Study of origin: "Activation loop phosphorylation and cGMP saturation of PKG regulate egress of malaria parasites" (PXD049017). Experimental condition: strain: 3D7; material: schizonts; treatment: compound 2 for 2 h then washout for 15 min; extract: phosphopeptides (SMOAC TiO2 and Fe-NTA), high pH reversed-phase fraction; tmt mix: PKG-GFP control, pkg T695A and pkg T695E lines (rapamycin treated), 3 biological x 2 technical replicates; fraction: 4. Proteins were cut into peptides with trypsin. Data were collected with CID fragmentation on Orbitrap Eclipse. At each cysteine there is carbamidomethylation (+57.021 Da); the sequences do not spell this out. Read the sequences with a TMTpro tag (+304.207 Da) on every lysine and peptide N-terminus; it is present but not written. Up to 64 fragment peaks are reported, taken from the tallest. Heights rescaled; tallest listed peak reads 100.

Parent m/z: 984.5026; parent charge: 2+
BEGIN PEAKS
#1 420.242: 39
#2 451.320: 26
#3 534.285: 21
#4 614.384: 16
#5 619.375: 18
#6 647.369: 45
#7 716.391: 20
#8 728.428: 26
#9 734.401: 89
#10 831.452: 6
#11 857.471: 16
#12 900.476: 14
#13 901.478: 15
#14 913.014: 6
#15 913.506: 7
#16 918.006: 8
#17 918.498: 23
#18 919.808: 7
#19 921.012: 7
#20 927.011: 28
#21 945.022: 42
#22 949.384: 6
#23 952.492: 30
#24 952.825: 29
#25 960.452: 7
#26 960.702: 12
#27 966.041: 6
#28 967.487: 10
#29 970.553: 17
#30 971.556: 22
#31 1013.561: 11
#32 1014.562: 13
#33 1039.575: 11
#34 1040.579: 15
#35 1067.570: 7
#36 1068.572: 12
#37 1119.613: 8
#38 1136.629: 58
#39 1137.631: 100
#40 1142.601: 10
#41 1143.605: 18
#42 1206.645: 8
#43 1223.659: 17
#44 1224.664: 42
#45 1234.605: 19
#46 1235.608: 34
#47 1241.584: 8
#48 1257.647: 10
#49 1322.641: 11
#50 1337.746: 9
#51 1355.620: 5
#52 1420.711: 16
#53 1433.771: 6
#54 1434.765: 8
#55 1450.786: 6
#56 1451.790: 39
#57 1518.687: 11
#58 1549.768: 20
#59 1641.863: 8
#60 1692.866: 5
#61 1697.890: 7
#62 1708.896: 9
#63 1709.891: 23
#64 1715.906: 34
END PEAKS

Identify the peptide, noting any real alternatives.
DNISPS[Phospho]LENYK, confident, 99%

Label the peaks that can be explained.
451.32 y1, 614.38 y2, 728.43 y3, 857.47 y4, 970.55 y5, 1234.61 y7, 420.24 b1, 534.29 b2, 647.37 b3, 734.40 b4, 831.45 b5, 1039.58 y6-H3PO4, 1136.63 y7-H3PO4, 1223.66 y8-H3PO4, 1450.79 y10-H3PO4, 716.39 b4-H2O, 900.48 b6-H3PO4, 1013.56 b7-H3PO4, 1142.60 b8-H3PO4, 619.38 a3, 901.48 b6-H3PO4 13C, 1014.56 b7-H3PO4 13C

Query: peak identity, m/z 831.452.
The peak at m/z 831.452 comes from b5, that is, the first 5 residues (DNISP), charge 1+.